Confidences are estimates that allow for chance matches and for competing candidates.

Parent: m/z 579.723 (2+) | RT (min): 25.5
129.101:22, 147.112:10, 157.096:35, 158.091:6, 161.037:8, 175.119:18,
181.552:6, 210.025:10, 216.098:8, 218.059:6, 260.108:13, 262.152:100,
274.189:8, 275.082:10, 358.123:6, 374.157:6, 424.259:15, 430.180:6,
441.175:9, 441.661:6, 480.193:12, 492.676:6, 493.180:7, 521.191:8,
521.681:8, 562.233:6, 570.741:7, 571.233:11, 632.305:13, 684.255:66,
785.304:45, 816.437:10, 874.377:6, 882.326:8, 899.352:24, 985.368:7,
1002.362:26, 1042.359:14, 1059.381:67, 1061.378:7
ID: VGCNTCTCDSR
How sure: confident, 99%
Modifications: none
Elemental formula: C41H71N15O18S3
Monoisotopic mass: 1157.4264 Da
Explained intensity: 76%
Backbone bonds with an ion: 8 of 10
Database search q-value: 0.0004
From protein: Mucin-5AC (MUC5AC, P98088)
Position in protein: 880-890
Protein's organism: Homo sapiens
Measured neutral mass: 1157.431 Da
Residues whose order the peaks leave open: C6-T7, C8-D9
Peak assignments: 129.101 [a2] | 157.096 [b2] | 158.091 [y1-NH3] | 175.119 [y1] | 260.108 [b3] | 262.152 [y2] | 374.157 [b4] | 441.175 [y8-H2O^2+] | 441.661 [y8-NH3^2+] | 480.193 [y4] | 492.676 [y9-H2O^2+] | 493.180 [y9-H2O^2+ isotope] | 521.191 [y10-H2O^2+] | 521.681 [y10-NH3^2+] | 684.255 [y6] | 785.304 [y7] | 882.326 [y8-NH3] | 899.352 [y8] | 1002.362 [y9] | 1042.359 [y10-NH3] | 1059.381 [y10]

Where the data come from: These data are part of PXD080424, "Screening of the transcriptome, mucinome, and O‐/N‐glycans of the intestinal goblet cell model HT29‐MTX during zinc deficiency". Sample species: Homo sapiens. Digest: trypsin. The peptide ions were fragmented by HCD; the mass spectrometer was Orbitrap Eclipse.